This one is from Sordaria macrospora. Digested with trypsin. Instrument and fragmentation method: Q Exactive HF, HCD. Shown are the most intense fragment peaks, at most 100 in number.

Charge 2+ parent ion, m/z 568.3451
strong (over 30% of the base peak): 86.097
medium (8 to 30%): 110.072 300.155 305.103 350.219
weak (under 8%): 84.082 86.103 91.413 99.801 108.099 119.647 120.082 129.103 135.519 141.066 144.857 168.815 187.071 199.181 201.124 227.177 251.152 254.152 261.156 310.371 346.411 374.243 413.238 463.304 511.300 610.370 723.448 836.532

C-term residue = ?
Lysine, written K.

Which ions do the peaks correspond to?
261.156 y2 +NK; 374.243 y3 +L; 511.300 y4 +H; 610.370 y5 +V; 723.448 y6 +L; 836.532 y7 +I; 187.071 b2 +AD; 300.155 b3 +I; 413.238 b4 +I; 129.103 y1-18; 199.181 int. II-28; 227.177 int. II; 251.152 int. HL; 350.219 int. LVH; 463.304 int. ILVH; 84.082 immonium K-17; 86.097 immonium L/I; 110.072 immonium H

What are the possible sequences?
ADIILVHLNK
Probability correct: 99%